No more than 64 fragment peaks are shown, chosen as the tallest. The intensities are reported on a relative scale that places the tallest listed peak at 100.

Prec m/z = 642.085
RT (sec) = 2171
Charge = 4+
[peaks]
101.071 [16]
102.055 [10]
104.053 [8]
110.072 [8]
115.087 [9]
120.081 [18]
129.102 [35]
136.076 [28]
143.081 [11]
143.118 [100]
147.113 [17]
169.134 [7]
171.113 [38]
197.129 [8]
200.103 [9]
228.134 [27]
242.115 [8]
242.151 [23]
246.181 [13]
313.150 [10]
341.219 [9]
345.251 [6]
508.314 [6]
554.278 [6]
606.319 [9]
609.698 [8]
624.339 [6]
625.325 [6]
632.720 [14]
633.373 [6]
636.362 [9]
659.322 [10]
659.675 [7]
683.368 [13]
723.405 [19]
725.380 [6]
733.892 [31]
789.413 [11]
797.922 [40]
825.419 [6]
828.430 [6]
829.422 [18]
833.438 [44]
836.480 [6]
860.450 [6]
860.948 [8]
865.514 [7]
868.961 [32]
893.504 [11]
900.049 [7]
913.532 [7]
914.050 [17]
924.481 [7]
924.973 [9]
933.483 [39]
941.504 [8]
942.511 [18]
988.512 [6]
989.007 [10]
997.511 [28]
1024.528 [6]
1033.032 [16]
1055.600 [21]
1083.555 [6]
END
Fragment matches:
- 147.113: y1 +K
- 246.181: y2 +V
- 345.251: y3 +V
- 508.314: y4 +Y
- 723.405: y6 +SQ
- 836.480: y7 +L
- 893.504: y8 +G
- 683.368: y12++
- 733.892: y13++ +T
- 797.922: y14++ +Q
- 833.438: y15++ +A
- 868.961: y16++ +A
- 933.483: y17++ +E
- 997.511: y18++ +Q
- 1033.032: y19++ +A
- 1083.555: y20++ +T
- 171.113: b2 +GI
- 242.151: b3 +A
- 129.102: y1-H2O
- 725.380: y13-NH3++
- 789.413: y14-NH3++
- 860.450: y16-NH3++
- 924.481: y17-H2O++
- 924.973: y17-NH3++
- 988.512: y18-H2O++
- 989.007: y18-NH3++
- 1024.528: y19-NH3++
- 143.118: a2
- 115.087: int. AA-CO
- 143.081: int. AA
- 200.103: int. AQ
- 101.071: imm(Q)
- 102.055: imm(E)
- 104.053: imm(M)
- 136.076: imm(Y)
- 860.948: y16-NH3++ 13C
Best candidate: GIAASTAQEAAQTARNMGLSQYVVK, probability 0.99
Elemental formula: C108H181N33O37S
Explained intensity: 70%
Bond coverage: 18 of 24
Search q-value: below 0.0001
Species: Akkermansia muciniphila
Neutral mass: 2564.311 Da
Looks chimeric with: VQIIGFGTFATK/2 at m/z 641.36, with b2 228.134, b3 341.219, y6 624.339, y8 828.430, y9 941.504

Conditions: Biological source: Akkermansia muciniphila ATCC BAA-835. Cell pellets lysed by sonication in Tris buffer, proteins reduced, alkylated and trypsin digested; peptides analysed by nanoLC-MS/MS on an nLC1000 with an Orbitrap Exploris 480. The sample: strain: MucT (ATCC BAA-835); material: cells; medium: basal medium; treatment: vehicle control; time: 12 h. The enzyme used for digestion was trypsin. Fragment spectra were generated by HCD and measured on Orbitrap Exploris 480.